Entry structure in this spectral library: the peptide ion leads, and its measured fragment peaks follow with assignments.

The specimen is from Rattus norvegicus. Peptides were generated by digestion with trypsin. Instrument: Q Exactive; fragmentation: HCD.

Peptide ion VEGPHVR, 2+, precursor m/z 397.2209
143.118 , 37;
147.113 , 165;
155.081 , 44;
158.092 , 48 y1-NH3;
169.134 , 29;
171.112 , 27;
173.128 , 41;
175.119 , 306 y1;
183.113 , 26;
185.165 , 41;
187.071 , 26;
187.144 , 199;
197.129 , 27;
201.124 , 292 a2;
204.137 , 30;
213.678 , 27;
216.097 , 34;
223.156 , 29;
226.082 , 41;
229.118 , 98 b2;
240.133 , 34;
244.093 , 52;
246.156 , 28;
249.160 , 555;
255.146 , 61;
257.161 , 27 y2-NH3;
258.146 , 31 a3;
266.124 , 84;
272.171 , 38;
274.188 , 58 y2;
277.153 , 27;
283.163 , 68 y5++;
305.180 , 35;
312.167 , 109;
323.144 , 83;
329.193 , 234;
332.192 , 58;
338.678 , 52 y6-H2O++;
394.218 , 54 y3-NH3;
402.236 , 33;
411.247 , 65 y3;
422.215 , 211;
458.235 , 36;
472.252 , 41;
480.218 , 38;
481.219 , 38;
498.235 , 32;
499.231 , 46;
508.295 , 72 y4;
515.257 , 585;
516.259 , 999;
520.252 , 73 b5;
536.242 , 35;
553.254 , 27;
565.319 , 444 y5;
569.250 , 44;
571.315 , 32;
617.336 , 87;
619.323 , 40 b6;
628.339 , 87;
629.343 , 353;
676.344 , 28;
694.362 , 238 y6;
730.418 , 50
Certainty: secure, 99%